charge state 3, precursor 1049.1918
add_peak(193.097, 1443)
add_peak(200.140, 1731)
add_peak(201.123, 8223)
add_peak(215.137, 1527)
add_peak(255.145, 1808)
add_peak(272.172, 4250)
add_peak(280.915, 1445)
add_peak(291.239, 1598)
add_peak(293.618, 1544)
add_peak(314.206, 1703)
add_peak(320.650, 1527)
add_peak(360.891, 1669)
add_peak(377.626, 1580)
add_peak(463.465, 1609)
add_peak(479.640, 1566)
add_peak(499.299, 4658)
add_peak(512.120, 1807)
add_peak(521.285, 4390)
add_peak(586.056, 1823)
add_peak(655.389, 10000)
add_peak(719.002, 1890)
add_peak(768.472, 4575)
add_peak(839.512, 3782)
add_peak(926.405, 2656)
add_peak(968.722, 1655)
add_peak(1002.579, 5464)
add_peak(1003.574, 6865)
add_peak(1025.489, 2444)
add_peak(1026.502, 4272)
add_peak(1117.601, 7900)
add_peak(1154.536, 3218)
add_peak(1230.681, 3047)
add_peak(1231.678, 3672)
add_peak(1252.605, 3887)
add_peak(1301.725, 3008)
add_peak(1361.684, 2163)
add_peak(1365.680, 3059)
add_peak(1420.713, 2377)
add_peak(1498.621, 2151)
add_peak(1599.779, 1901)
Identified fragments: 272.172 is y2 +PR | 499.299 is y5 +GGL | 655.389 is y7 +GV | 768.472 is y8 +L | 839.512 is y9 +A | 1002.579 is y10 +Y | 1117.601 is y11 +D | 1230.681 is y12 +L | 1301.725 is y13 +A | 926.405 is b9 | 1252.605 is b12 +VQV | 1365.680 is b13 +I | 255.145 is y2-NH3 | 201.123 is internal-IS | 1003.574 is y10 M+1 | 1231.678 is y12 M+1
Putative IDs:
- LGDDSAVMHVQVISTGSM(+15.99)ALDYALGVGGLPR	high, 90%
Modifications: oxidation on M18; Mass error: -1.5 ppm; Bonds covered: 12 of 30; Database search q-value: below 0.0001; Protein's organism: Chlorobaculum tepidum; Precursor neutral mass: 3144.554 Da; Order not shown by the fragments: L1-H9, V10-V12, S14-M18, G25-V26, G27-L29, P30-R31

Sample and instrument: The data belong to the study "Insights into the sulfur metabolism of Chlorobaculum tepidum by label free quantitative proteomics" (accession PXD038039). Species: Chlorobaculum tepidum TLS. Recorded for this sample: material: whole cell lysate; time: 40 hours post incubation. The digestion used trypsin. The experiment used HCD for fragmentation.